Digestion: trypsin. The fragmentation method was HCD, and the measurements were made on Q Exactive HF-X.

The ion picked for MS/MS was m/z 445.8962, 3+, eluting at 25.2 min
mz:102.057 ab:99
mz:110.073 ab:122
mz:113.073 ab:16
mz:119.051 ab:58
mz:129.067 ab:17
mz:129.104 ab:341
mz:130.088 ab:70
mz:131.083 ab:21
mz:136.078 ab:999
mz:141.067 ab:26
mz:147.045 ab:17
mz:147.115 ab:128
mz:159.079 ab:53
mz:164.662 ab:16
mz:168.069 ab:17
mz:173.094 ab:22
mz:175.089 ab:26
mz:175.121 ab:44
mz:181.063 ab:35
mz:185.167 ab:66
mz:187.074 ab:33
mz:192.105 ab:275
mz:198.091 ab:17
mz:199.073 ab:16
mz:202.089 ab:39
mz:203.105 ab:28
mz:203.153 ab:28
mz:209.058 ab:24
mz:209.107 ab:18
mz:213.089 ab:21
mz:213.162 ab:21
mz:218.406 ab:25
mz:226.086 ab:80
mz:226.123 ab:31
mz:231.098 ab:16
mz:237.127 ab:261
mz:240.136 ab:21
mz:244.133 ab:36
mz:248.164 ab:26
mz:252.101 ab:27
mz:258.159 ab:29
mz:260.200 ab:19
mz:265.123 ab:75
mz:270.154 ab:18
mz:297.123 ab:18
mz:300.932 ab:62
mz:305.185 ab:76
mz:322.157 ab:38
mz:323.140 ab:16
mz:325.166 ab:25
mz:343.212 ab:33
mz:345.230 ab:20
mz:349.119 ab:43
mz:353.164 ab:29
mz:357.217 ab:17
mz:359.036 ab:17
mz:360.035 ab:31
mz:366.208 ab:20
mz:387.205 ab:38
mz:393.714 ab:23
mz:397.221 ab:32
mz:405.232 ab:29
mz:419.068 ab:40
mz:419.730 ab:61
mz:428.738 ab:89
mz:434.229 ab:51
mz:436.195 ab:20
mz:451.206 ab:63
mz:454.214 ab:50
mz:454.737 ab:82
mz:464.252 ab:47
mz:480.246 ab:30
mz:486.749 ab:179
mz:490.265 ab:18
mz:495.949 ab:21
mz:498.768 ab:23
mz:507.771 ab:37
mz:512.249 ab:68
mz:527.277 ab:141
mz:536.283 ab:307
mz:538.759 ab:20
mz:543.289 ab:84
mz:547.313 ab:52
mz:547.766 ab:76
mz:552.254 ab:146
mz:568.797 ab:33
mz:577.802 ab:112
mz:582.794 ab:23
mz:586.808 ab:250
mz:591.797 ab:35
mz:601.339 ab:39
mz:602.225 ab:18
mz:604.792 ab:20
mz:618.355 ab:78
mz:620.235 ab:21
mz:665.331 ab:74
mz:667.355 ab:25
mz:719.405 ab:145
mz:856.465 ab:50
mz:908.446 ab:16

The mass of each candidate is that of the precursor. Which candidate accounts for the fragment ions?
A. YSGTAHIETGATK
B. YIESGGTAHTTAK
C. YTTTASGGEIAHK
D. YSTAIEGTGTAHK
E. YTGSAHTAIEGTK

Option E, YTGSAHTAIEGTK. Matched b and y ion counts: 8 for A, 3 for B, 4 for C, 3 for D and 14 for E.

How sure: 99%
Identified fragments:
immonium E: 102.06
immonium H: 110.07
y1-H2O: 129.10
y1-NH3: 130.09
internal TG-CO: 131.08
immonium Y: 136.08
internal TG-H2O: 141.07
y1: 147.12
internal TG: 159.08
internal TA: 173.09
internal EG: 187.07
y4-NH3²⁺: 209.11
a2: 237.13
y2: 248.16
b2: 265.12
y3: 305.19
internal GSAH: 353.16
y8-H2O²⁺: 419.73
y8²⁺: 428.74
y4: 434.23
y9²⁺: 464.25
y10-H2O²⁺: 498.77
y10²⁺: 507.77
y11-H2O²⁺: 527.28
y11²⁺: 536.28
y5: 547.31
y12-H2O²⁺: 577.80
y12²⁺: 586.81
y6: 618.36
y7: 719.41
y8: 856.47